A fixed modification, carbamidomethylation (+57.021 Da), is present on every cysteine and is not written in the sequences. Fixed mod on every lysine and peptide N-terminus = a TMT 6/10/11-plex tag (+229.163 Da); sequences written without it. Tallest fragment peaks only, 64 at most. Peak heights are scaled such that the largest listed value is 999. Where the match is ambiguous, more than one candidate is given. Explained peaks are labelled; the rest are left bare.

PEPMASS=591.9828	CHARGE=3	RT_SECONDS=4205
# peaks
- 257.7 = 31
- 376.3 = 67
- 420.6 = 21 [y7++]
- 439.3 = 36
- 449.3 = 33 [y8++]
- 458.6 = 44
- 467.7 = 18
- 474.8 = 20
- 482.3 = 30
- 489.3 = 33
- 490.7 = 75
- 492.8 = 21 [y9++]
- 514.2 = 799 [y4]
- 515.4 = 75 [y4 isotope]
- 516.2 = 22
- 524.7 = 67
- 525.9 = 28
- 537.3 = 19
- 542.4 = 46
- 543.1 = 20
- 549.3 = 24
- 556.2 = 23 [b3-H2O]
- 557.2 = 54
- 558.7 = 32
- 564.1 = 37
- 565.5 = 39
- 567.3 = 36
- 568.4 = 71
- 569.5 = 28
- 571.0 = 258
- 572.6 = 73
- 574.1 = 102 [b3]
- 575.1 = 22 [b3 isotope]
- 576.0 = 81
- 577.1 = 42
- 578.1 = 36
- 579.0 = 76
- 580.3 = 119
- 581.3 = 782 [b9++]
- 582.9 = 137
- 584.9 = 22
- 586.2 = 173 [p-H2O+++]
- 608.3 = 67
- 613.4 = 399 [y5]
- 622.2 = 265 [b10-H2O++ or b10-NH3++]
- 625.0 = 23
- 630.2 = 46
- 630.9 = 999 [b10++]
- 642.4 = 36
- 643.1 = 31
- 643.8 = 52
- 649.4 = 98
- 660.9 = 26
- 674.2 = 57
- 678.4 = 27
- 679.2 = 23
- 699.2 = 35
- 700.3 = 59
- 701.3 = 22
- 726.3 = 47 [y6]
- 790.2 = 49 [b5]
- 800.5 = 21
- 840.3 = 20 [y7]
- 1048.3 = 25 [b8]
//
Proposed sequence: ASWSESGNLVPELR (0.99)
Modified residues: only the fixed ones
Elemental formula: C75[13C]4H125N20[15N]O25
Calculated mass: 1772.9260 Da
Precursor error: +0.3 ppm
Intensity explained: 62%
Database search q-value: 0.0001
Protein: Fanconi anemia core complex-associated protein 100 (Faap100, A2ACJ2)
Position in protein: 324-337
Observed mass: 1772.927 Da

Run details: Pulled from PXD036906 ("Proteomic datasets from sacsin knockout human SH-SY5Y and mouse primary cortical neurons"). Taxon: Mus musculus. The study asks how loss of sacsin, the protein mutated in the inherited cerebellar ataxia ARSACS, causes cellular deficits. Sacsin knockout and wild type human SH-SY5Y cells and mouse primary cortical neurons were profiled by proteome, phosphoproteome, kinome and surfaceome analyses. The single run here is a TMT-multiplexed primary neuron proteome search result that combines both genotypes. The sample was digested using trypsin. Fragmentation was done with CID. Low-resolution MS/MS; allow 0.5 m/z on fragment masses.